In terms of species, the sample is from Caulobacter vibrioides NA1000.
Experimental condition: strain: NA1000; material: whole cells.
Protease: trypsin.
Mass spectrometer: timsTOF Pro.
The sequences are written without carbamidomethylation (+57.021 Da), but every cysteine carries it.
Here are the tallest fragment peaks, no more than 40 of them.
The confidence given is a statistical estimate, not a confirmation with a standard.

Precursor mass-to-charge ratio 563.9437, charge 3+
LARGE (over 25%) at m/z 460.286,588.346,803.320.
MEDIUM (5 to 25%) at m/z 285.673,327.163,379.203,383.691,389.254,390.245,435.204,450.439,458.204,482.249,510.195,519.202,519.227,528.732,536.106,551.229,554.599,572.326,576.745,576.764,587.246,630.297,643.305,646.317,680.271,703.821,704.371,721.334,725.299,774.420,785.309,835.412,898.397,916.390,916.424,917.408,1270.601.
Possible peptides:
1. TPQMEESLWQAITR (0.99)
Molecular formula: C73H116N20O24S
Calculated monoisotopic mass: 1688.8192 Da
Precursor error: -5.9 ppm
Share of listed intensity explained: 51%
Cleavages seen: 8 of 13
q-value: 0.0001
Protein match: Methylenetetrahydrofolate reductase (CCNA_02224, A0A0H3C9A8)
Protein positions: 34-47
Organism: Caulobacter vibrioides
Order not shown by the fragments: T1-Q3, E6-S7, I12-R14
Fragment annotation: 285.673 [y5-H2O^2] | 327.163 [b3] | 379.203 [y6-NH3^2] | 389.254 [y3] | 458.204 [b4] | 460.286 [y4] | 587.246 [b5] | 588.346 [y5] | 774.420 [y6] | 785.309 [b7-H2O] | 803.320 [b7] | 898.397 [b8-H2O]